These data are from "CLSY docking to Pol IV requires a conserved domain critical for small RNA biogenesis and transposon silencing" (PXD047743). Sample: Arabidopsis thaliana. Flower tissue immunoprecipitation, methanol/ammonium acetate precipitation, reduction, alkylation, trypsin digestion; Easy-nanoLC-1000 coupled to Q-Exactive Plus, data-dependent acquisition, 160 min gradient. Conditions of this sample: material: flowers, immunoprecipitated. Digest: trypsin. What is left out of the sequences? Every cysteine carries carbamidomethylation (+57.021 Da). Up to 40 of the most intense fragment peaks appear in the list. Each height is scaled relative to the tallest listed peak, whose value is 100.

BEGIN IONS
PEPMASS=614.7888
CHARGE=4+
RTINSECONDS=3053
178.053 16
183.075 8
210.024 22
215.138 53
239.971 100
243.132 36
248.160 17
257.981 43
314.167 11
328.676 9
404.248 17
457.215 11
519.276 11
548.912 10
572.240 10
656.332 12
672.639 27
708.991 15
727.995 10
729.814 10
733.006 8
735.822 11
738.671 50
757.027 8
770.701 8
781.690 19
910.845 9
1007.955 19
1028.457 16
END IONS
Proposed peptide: LEAQGGKEGKEWDDGAEHDGVTK, probability 99%
Chemical formula: C103H158N30O40
Theoretical neutral mass: 2455.1252 Da
Error: +0.4 ppm
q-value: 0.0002
Measured neutral mass: 2455.126 Da
Assignments: 215.138 a(2)+ | 243.132 b(2)+ | 248.160 y(2)+ | 314.167 b(3)+ | 328.676 y(6)++ | 404.248 y(4)+ | 457.215 y(9)++ | 519.276 y(5)+ | 572.240 y(11)++ | 656.332 y(6)+ | 729.814 y(13)++ | 738.671 y(21)+++ | 781.690 y(22)+++ | 1007.955 y(19)++ | 1028.457 y(10)+